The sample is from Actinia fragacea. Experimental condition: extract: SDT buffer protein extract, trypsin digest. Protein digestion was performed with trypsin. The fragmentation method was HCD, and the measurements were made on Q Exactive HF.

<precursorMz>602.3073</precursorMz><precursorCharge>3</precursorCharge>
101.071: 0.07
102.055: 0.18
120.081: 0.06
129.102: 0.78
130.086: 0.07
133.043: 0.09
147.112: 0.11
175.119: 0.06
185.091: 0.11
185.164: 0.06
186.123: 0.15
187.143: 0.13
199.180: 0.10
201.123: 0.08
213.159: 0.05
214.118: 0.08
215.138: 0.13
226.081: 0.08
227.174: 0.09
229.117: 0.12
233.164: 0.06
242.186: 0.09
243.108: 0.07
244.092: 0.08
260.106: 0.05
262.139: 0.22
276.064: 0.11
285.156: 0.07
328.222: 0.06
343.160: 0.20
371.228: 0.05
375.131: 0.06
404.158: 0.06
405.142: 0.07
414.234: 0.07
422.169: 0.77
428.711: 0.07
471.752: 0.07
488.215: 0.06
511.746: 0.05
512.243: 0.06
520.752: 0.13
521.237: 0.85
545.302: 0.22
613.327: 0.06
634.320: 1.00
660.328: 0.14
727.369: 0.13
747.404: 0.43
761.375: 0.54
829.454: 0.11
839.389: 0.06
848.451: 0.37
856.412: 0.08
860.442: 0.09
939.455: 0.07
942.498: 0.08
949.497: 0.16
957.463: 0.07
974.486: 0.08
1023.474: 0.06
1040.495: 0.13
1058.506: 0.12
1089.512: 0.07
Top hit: no peptide assigned
Precursor neutral mass: 1803.900 Da